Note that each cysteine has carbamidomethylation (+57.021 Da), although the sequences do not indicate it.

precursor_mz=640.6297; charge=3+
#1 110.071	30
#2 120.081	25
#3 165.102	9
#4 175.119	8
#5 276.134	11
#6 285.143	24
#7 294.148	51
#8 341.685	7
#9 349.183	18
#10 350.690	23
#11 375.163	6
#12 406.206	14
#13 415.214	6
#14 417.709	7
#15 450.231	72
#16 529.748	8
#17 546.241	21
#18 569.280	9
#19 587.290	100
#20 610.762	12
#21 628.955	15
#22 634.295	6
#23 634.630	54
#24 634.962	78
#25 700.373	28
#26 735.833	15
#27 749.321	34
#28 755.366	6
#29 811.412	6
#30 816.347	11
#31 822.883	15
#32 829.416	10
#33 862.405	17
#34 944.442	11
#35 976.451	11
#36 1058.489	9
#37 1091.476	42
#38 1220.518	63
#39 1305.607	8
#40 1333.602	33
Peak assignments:
587.29 → y5
634.96 → parent-17(3+)
450.23 → y4
1220.52 → b10
634.63 → parent-18(3+)
294.15 → y5(2+)
1091.48 → b9
749.32 → b6
1333.60 → b11
110.07 → imm. H
700.37 → y6
120.08 → imm. F
285.14 → y5-18(2+)
350.69 → y6(2+)
546.24 → b9(2+)
349.18 → y3
862.41 → b7
822.88 → y14(2+)
735.83 → b12(2+)
406.21 → y7-18(2+)
610.76 → b10(2+)
976.45 → b8
944.44 → y8
276.13 → b2
829.42 → y7
569.28 → y5-18
1058.49 → y9
175.12 → y1
1305.61 → a11
529.75 → y9(2+)
341.69 → y6-18(2+)
634.30 → b5
415.21 → y7(2+)
375.16 → b6(2+)
811.41 → y7-18
Best candidate: FQSRDDINDEIHTSSR [0.90]
Elemental formula: C78H122N26O31
Error: -5.0 ppm
Share of listed intensity explained: 95%
Cleavages seen: 11 of 15
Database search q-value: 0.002
Organism: Caenorhabditis elegans
Specificity: one end was not made by the enzyme

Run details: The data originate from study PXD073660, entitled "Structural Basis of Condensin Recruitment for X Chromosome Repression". organism=Caenorhabditis elegans. Sample conditions: treatment: BS3 cross-linking; dose: 0.5 mM BS3; extract: in-gel trypsin digest of cross-linked bands. The enzyme used for digestion was trypsin. The spectra were recorded on Orbitrap Ascend.